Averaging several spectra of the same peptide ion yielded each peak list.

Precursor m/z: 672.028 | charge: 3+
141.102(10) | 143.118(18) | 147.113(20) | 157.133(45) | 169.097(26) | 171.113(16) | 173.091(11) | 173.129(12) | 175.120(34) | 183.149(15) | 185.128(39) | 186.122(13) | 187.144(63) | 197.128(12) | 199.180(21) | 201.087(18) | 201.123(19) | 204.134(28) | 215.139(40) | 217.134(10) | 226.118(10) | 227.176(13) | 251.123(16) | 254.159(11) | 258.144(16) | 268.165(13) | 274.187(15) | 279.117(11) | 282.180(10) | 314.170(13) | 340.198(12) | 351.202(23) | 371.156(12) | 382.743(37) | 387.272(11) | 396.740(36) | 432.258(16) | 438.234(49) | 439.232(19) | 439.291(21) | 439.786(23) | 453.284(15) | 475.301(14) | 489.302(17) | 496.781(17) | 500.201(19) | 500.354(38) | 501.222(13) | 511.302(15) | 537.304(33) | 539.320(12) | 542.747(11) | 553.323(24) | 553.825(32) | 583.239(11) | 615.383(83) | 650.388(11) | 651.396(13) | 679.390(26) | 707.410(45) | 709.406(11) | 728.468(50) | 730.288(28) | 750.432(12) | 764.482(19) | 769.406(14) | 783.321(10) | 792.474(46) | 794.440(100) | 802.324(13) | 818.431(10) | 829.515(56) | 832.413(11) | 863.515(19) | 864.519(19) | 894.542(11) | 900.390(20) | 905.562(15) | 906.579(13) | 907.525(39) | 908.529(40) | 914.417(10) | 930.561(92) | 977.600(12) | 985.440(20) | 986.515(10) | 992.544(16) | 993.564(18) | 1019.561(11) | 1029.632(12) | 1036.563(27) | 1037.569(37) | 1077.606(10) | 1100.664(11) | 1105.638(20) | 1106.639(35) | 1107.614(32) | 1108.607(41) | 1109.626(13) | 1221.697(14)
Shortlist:
  LAPGSEETEAVTTIDLLVR: very strong
Modifications: none | Intensity explained: 25% | Backbone bonds with an ion: 12 of 18 | Order not shown by the fragments: L1-A2, G4-E9
Identified fragments: 175.120 is y1, 274.187 is y2, 387.272 is y3, 500.354 is y4, 615.383 is y5, 728.468 is y6, 829.515 is y7, 930.561 is y8, 1029.632 is y9, 1100.664 is y10, 185.128 is b2, 282.180 is b3, 914.417 is b9, 985.440 is b10, 157.133 is a2, 226.118 is internal APG, 371.156 is internal PGSE, 500.201 is internal PGSEE

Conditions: Organism(s): Escherichia coli. Dissociation method: HCD.